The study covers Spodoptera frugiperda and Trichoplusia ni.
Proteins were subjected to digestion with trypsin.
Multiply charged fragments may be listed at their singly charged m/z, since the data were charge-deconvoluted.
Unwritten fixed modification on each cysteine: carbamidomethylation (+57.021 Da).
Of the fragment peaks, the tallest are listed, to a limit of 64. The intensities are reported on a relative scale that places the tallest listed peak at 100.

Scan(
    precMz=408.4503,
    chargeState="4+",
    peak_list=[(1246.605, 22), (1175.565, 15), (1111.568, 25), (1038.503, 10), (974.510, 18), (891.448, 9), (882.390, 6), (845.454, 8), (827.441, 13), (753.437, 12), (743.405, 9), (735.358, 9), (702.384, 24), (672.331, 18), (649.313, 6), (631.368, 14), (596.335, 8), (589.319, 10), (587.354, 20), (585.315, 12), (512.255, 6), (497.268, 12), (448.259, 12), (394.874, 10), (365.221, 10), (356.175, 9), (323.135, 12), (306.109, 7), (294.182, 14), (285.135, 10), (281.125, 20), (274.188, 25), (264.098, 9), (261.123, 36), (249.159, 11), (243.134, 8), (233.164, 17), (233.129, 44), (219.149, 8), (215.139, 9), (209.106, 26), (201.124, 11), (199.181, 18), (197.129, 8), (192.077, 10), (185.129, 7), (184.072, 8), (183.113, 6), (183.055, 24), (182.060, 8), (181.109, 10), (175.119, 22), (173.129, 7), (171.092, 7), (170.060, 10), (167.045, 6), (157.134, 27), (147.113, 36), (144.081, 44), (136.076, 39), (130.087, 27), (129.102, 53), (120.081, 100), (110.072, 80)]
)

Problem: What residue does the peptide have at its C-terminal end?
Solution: K, lysine.

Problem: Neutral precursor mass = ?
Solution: Take the m/z, subtract 1.00728, multiply what remains by 4, and you get 1629.772 Da.

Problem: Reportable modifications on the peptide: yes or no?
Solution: Yes, it bears oxidation on M11.

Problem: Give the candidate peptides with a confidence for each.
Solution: NNGVAHFLEHM[+15.9949]AFK
Estimated confidence: very high

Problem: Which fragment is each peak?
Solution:
- 110.07: H immonium
- 120.08: F immonium
- 129.10: y1-H2O+
- 130.09: y1-NH3+
- 147.11: y1+
- 183.11: y3++
- 294.18: y2+
- 356.18: AHF internal
- 365.22: y3+
- 448.26: y4-CH4SO+
- 512.26: y4+
- 585.32: y5-CH4SO+
- 649.31: y5+
- 827.44: y7-CH4SO+
- 891.45: y7+
- 974.51: y8-CH4SO+
- 1038.50: y8+
- 1111.57: y9-CH4SO+
- 1175.57: y9+
- 1246.61: y10+